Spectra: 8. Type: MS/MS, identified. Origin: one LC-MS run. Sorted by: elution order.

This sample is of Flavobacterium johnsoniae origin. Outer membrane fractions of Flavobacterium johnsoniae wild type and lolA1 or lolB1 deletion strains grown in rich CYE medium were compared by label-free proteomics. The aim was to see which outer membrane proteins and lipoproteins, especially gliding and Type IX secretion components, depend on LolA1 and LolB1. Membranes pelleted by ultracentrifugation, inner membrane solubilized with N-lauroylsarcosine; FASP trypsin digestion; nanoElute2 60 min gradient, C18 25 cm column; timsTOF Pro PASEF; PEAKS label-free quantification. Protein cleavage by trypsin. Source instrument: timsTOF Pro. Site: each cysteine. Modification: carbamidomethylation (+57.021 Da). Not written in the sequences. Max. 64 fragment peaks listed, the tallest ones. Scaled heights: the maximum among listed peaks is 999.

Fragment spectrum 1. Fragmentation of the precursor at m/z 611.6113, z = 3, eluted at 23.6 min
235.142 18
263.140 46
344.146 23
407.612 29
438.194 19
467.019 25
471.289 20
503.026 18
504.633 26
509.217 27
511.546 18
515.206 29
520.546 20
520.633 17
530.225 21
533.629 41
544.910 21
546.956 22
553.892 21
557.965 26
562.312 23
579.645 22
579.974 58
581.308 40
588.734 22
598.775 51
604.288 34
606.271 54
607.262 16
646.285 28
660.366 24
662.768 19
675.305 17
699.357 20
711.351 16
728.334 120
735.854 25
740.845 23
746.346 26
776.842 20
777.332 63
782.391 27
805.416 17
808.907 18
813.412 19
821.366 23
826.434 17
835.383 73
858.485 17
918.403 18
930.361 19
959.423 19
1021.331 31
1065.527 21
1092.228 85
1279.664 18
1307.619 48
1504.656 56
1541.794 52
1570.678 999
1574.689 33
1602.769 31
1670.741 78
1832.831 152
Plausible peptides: {"YVDMQFEDDRQSTAK": "highly likely, 90%"}
Modified residues: none
Intensity explained: 46%
Neutral mass: 1831.812 Da
What each peak is: y7 805.416 | y10 2+ 598.775 | y12 2+ 728.334 | y13 1570.678 | y14 2+ 835.383 | b2 263.140 | y13-H2O 2+ 776.842 | y13-NH3 2+ 777.332 | a2 235.142

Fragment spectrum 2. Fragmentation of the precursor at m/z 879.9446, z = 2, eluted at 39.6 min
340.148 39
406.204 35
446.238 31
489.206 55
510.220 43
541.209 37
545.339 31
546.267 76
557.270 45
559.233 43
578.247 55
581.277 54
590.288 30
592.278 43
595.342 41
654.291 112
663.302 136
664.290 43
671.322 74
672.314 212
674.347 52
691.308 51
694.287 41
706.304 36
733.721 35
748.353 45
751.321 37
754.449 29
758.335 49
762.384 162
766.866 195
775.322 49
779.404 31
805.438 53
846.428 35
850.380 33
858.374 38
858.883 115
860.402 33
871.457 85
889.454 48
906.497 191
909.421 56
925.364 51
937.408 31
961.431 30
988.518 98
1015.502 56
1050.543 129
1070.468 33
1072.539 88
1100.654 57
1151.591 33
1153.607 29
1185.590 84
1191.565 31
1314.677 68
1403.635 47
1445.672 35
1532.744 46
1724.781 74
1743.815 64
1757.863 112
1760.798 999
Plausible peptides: {"TTIEYTGSTSVDFIPK": "highly likely, 90%"}
Modified residues: none
Intensity explained: 12%
Neutral mass: 1757.875 Da
What each peak is: y7 805.438 | y8 906.497 | y10 1050.543 | y11 1151.591 | y12 1314.677 | y8-NH3 889.454 | b5-H2O 590.288 | b7-H2O 748.353

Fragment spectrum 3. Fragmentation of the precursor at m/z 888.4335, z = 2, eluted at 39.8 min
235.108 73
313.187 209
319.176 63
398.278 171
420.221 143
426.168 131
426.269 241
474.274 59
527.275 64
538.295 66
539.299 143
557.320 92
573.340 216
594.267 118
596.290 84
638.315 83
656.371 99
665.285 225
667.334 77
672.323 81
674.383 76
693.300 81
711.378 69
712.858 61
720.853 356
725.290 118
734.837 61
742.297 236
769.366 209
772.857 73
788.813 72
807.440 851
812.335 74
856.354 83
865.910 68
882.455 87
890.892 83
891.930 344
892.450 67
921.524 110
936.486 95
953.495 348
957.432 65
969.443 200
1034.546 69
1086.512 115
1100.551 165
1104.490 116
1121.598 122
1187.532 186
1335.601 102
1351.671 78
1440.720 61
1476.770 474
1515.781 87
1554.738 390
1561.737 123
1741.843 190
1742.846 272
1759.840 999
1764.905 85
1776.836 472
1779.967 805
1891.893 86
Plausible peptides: {"DFYTQSNIPTASYLR": "highly likely, 90%"}
Modified residues: none
Intensity explained: 18%
Neutral mass: 1774.852 Da
What each peak is: y4 538.295 | y7 807.440 | y9 1034.546 | y10 1121.598 | b3 426.168 | b6 742.297 | b7 856.354 | b8 969.443 | y12-NH3 2+ 667.334 | b6-NH3 725.290 | a2 235.108

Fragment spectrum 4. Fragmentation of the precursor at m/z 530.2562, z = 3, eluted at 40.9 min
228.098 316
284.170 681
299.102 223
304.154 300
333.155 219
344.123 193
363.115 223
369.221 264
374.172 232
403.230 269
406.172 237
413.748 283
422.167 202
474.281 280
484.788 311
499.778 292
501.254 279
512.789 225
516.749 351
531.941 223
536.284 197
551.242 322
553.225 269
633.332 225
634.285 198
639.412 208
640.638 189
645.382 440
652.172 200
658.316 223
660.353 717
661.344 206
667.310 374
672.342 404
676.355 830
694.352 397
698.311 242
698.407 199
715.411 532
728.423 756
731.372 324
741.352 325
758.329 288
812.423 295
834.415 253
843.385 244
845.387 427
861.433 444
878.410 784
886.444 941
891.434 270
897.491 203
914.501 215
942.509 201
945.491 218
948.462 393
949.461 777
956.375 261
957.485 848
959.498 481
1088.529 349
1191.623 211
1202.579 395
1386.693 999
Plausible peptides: {"AMLANMACSLIEHK": "highly likely, 90%"}
Modified residues: only the fixed ones
Intensity explained: 20%
Neutral mass: 1587.747 Da
What each peak is: y2 284.170 | y7 886.444 | y8 957.485 | y9 1088.529 | y10 1202.579 | y12 1386.693 | b5 501.254

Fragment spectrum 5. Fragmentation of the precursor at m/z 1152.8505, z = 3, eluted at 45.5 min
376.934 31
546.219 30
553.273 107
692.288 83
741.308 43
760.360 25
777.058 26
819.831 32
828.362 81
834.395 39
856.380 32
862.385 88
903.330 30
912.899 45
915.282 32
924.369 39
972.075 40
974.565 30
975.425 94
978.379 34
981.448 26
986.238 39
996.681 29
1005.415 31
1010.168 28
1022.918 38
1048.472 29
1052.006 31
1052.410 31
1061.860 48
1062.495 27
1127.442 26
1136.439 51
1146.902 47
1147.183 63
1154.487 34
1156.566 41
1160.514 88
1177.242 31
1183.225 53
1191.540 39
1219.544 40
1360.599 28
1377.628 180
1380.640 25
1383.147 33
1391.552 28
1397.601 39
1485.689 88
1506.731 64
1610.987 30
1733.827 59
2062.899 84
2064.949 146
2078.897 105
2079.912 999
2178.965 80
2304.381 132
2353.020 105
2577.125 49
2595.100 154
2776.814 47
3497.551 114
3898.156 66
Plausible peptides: {"TQADFEGINQSSVPYNSNLADETFSGMGTYGR": "highly likely, 90%"}
Modified residues: none
Intensity explained: 52%
Neutral mass: 3455.530 Da
What each peak is: y5 553.273 | y8 828.362 | y9 975.425 | y19 2079.912 | y20 2178.965 | y22 2353.020 | y24 2595.100 | y26 2+ 1383.147 | b6 692.288 | b8 862.385 | b11 1191.540 | b13 1377.628 | y19-NH3 2062.899 | y24-H2O 2577.125 | b5-NH3 546.219 | b13-NH3 1360.599 | a8 834.395 | prec-NH3 3+ 1147.183

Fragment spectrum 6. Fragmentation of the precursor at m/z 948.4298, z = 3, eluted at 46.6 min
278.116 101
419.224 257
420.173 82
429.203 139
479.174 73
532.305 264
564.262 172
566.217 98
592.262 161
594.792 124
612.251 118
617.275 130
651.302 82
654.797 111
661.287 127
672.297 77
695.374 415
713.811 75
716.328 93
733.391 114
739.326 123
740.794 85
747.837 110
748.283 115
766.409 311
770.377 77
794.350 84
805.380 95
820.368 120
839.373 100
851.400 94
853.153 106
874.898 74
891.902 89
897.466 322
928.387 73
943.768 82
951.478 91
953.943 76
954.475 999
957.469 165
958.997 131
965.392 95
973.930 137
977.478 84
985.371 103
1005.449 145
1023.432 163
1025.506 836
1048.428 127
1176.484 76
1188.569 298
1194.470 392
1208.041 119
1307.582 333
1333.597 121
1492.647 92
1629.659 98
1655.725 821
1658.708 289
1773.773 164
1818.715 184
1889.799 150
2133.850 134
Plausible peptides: {"IADEYSGTDAGNLANYYAGMAYLNTGK": "almost certain, 99%"}
Modified residues: none
Intensity explained: 58%
Neutral mass: 2842.268 Da
What each peak is: y4 419.224 | y5 532.305 | y6 695.374 | y7 766.409 | y8 897.466 | y9 954.475 | y10 1025.506 | y11 1188.569 | y11 2+ 594.792 | y23 2+ 1208.041 | b4 429.203 | b5 592.262 | b10 1023.432 | b12 1194.470 | b13 1307.582 | b15 1492.647 | b16 1655.725 | b18 1889.799 | b6-H2O 661.287 | b12-H2O 1176.484 | internal-NY 278.116 | internal-ADEY 479.174

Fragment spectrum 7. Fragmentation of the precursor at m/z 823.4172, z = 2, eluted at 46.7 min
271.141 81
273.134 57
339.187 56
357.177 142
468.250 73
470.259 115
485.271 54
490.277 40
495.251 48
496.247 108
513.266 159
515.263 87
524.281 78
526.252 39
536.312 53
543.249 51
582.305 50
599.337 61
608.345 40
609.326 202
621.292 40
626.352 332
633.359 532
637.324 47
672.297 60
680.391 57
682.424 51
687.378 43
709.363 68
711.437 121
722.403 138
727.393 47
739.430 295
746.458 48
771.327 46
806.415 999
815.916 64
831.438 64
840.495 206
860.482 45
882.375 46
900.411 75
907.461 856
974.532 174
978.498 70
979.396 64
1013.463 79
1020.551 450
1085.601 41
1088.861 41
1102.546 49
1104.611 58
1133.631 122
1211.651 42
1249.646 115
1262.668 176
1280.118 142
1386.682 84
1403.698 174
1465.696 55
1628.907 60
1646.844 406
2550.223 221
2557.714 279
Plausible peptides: {"IENWENNLPEFIK": "almost certain, 99%"}
Modified residues: none
Intensity explained: 18%
Neutral mass: 1644.820 Da
What each peak is: y4 536.312 | y5 633.359 | y6 746.458 | y7 860.482 | y8 974.532 | y11 1403.698 | b3 357.177 | b4 543.249 | b5 672.297 | b8 1013.463 | y11-NH3 1386.682 | b7-H2O 882.375 | a4 515.263
Likely co-fragmented peptide: GVNIELITPSVSNFR [z=2] - b3 271.141 | b5 513.266 | b6 626.352 | y6 709.363 | b7 739.430 | y7 806.415 | y8 907.461 | y9 1020.551 | y10 1133.631 | y11 1262.668

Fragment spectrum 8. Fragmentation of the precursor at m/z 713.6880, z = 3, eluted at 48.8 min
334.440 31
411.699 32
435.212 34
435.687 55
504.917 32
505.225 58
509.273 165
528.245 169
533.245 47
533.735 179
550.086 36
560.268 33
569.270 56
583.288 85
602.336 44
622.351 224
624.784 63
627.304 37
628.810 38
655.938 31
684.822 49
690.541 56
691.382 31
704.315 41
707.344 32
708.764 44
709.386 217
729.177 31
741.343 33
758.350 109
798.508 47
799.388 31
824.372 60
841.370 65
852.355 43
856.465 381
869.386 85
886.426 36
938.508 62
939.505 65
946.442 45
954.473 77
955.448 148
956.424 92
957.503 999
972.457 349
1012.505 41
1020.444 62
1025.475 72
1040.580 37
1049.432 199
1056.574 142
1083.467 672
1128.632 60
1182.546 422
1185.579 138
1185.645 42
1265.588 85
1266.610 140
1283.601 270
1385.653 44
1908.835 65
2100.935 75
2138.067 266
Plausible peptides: {"DVFDHLNNQVTFSLGASFK": "highly likely, 90%"}
Modified residues: none
Intensity explained: 55%
Neutral mass: 2138.042 Da
What each peak is: y5 509.273 | y6 622.351 | y7 709.386 | y8 856.465 | y9 957.503 | y10 1056.574 | y18 2+ 1012.505 | b7 841.370 | b9 1083.467 | b10 1182.546 | b11 1283.601 | y7-H2O 691.382 | y9-H2O 939.505 | y17-NH3 2+ 954.473 | b7-NH3 824.372 | b9-H2O 2+ 533.245 | b9-NH3 2+ 533.735 | b11-H2O 1265.588